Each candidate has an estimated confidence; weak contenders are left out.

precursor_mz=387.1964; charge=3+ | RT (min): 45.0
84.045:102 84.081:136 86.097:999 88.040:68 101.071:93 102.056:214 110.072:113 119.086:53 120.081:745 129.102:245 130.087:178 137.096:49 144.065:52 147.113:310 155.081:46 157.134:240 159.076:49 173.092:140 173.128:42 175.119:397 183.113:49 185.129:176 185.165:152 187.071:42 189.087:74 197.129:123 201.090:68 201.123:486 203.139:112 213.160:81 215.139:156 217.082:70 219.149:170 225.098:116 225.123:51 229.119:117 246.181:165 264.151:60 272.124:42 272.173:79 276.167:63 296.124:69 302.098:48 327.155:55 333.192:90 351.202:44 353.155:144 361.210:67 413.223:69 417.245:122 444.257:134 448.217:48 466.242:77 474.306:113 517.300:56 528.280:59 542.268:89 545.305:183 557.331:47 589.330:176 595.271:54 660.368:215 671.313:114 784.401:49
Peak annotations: 84.05 [imm. E-H2O] | 86.10 [imm. L/I] | 102.06 [imm. E] | 110.07 [imm. H] | 120.08 [imm. F] | 175.12 [y1] | 219.15 [a2] | 276.17 [y2] | 327.16 [y5-H2O++] | 413.22 [y3] | 448.22 [y7-H2O++] | 542.27 [y4] | 671.31 [y5] | 784.40 [y6]
Call: FVELEEHTR (prob. 90%)
Modifications: none
Elemental formula: C51H78N14O17
Precursor error: +0.4 ppm
Share of listed intensity explained: 36%
Source protein: Tyrosine-protein kinase receptor ver-3 (ver-3, Q21038)

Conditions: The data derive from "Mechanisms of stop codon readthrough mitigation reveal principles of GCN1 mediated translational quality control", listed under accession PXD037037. Species listed for the study: Caenorhabditis elegans and Homo sapiens. Digestion enzyme: trypsin. The peptide ions were fragmented by HCD; the mass spectrometer was Q Exactive HF.